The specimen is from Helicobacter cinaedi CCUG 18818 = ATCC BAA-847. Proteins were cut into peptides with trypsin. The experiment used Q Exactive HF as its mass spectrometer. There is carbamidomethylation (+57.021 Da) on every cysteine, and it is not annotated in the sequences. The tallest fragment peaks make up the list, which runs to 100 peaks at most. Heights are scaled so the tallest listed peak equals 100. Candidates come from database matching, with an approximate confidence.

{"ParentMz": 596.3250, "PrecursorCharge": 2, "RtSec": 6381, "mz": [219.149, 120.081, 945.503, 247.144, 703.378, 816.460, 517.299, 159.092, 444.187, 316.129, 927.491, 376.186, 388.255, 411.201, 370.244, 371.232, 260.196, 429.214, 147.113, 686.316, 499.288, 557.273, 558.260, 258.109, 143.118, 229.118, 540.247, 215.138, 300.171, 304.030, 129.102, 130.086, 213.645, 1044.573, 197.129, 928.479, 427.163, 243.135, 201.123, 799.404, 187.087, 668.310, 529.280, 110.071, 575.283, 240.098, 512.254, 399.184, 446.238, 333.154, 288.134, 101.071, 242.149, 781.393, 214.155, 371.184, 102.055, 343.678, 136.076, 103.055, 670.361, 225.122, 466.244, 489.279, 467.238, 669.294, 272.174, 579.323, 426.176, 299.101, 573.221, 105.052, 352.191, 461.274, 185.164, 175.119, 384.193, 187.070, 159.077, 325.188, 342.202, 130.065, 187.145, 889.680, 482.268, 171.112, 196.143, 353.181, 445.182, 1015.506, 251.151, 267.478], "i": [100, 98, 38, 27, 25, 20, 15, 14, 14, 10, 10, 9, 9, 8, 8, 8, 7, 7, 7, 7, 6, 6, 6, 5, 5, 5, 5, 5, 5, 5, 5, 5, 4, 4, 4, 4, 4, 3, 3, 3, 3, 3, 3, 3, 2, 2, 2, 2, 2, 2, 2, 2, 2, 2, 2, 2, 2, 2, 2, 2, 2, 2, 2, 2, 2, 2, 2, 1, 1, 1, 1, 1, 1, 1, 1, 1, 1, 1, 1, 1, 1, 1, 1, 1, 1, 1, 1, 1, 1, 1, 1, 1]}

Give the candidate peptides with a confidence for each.
FVELWEQIK [high]

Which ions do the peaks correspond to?
Imm-Q	101.07
Imm-E	102.06
Imm-F	120.08
y1-H2O	129.10
y1-NH3	130.09
y1	147.11
Imm-W	159.09
internal VE-CO	201.12
internal QI-CO	214.16
internal EL-CO	215.14
a2	219.15
internal EL-H2O	225.12
internal VE	229.12
internal EQ-H2O	240.10
internal QI	242.15
internal EL	243.14
b2	247.14
internal EQ	258.11
y2	260.20
internal LW-CO	272.17
internal WE-CO	288.13
internal LW	300.17
internal WE	316.13
internal VEL	342.20
y5-NH3++	343.68
y5++	352.19
y3-H2O	370.24
y3-NH3	371.23
b3	376.19
y3	388.26
internal ELW-H2O	411.20
internal WEQ-H2O	426.18
internal ELW	429.21
internal WEQ	444.19
y4-H2O	499.29
y4	517.30
internal LWEQ	557.27
y5	703.38
y6	816.46
y7-H2O	927.49
y7-NH3	928.48
y7	945.50
y8	1044.57

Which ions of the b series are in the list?
b2 and b3.